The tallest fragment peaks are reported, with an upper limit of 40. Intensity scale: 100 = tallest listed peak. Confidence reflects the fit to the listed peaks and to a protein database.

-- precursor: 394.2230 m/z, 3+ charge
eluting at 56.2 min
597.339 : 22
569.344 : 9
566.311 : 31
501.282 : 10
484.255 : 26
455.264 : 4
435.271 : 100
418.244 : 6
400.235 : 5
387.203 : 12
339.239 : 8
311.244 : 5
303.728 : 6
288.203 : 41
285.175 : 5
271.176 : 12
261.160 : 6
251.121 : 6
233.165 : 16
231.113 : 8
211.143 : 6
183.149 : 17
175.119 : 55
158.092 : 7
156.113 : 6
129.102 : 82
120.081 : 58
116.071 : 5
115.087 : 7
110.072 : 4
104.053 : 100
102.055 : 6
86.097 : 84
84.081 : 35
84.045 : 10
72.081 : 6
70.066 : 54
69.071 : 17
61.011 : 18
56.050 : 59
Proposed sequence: EFKPIMFLR
Estimated confidence: 0.99
Modified residues: none
Elemental formula: C57H89N13O12S
Calculated monoisotopic mass: 1179.6474 Da
Mass error: -0.2 ppm
Explained intensity: 73%
Bonds covered: 4 of 8
Order taken from the database: E1-I5
Peak identities: y1 175.119, y2 288.203, y3 435.271, y4 566.311, y1-NH3 158.092, y2-NH3 271.176, y3-NH3 418.244, b3-H2O 387.203, b4-H2O 484.255, b5-H2O 597.339, a1 102.055, PI-CO internal 183.149, PI internal 211.143, FL-CO internal 233.165, FL internal 261.160, KPI internal 339.239, imm. P 70.066, imm. E-H2O 84.045, imm. K-NH3 84.081, imm. L/I 86.097, imm. M 104.053, imm. F 120.081

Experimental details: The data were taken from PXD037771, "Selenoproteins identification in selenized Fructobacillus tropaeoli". Biological source: Fructobacillus tropaeoli. Recorded for this sample: strain: CRL 2034; material: cell-free extract; medium: MRSf; time: 24 h growth; extract: size-exclusion chromatography selenium peak fraction, trypsin digest. Cleaved with trypsin. Fragmentation by HCD; spectra measured on Q Exactive HF.